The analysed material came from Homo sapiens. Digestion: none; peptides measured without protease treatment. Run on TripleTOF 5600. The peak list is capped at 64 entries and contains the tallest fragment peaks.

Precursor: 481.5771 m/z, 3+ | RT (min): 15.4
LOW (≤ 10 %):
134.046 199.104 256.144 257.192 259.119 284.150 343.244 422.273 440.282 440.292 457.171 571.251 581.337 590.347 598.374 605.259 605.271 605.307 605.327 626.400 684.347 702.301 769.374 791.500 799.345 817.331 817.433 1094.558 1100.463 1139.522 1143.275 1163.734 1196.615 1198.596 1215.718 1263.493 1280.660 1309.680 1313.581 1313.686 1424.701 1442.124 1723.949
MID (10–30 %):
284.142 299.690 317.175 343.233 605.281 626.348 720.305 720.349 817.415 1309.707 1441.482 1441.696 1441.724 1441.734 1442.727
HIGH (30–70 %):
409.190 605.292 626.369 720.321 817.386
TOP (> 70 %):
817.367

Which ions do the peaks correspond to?
| m/z | ion |
|---|---|
| 134.046 | y(1) |
| 256.144 | int PW-CO |
| 284.142 | int PW |
| 343.233 | b(3) |
| 409.190 | y(7)++ |
| 422.273 | b(4)-H2O |
| 440.282 | b(4) |
| 571.251 | int PDSRD |
| 598.374 | a(5) |
| 605.292 | y(5) |
| 626.369 | b(5) |
| 702.301 | y(6)-H2O |
| 720.321 | y(6) |
| 799.345 | y(7)-H2O |
| 817.367 | y(7) |
| 1196.615 | b(10) |
| 1309.680 | b(11) |
| 1442.727 | p |

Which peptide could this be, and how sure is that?
KITPWPDSRDLD (secure)

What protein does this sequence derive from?
Cannabinoid receptor 2 (CNR2, P34972), residues 345 to 356.

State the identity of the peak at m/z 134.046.
For m/z 134.046, the assignment is y(1): the last residue (D), charge 1+.